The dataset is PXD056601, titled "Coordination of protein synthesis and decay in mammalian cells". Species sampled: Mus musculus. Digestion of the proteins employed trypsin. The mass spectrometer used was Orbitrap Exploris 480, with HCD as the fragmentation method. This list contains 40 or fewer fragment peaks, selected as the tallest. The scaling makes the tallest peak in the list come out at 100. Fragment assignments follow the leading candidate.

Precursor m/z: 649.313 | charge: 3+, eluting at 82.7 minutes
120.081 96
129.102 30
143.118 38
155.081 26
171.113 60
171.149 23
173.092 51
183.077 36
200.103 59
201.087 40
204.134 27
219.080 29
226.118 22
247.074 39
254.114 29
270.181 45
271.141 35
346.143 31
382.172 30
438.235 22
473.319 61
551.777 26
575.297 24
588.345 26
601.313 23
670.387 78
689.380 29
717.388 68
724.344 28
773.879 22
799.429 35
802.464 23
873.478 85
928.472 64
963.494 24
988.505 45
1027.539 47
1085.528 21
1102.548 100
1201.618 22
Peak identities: 204.13: y2 +GK | 473.32: y4 +LR | 588.35: y5 +D | 717.39: y6 +E | 873.48: y8 +GV | 988.51: y9 +D | 1102.55: y10 +N | 551.78: y10++ | 1201.62: y11 +V | 601.31: y11++ | 724.34: y13++ +DM | 773.88: y14++ +V | 201.09: b2 +EA | 129.10: y1-H2O | 799.43: y7-NH3 | 1085.53: y10-NH3 | 183.08: b2-H2O | 254.11: b3-H2O | 382.17: b4-H2O | 173.09: a2 | 200.10: internal AQ | 219.08: internal DM-CO | 247.07: internal DM | 271.14: internal AAQ | 346.14: internal VDM
Best hit: EAAQVDMVNDGVEDLRGK (very high, 99%)
Modified residues: none | Monoisotopic mass: 1944.9211 Da | Bonds covered: 11 of 17 | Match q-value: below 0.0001 | Source protein: Glutathione S-transferase P 2 (Gstp2, P46425) | Organism: Mus musculus | Residues whose order the peaks leave open: E1-A2, A3-Q4, D6-M7, G11-V12, L15-R16, G17-K18
Likely co-fragmented peptide: AVVVEEPVGELR (2+, m/z 648.86): 171.11: b2 | 270.18: b3 | 670.39: y6 | 928.47: y8 | 1027.54: y9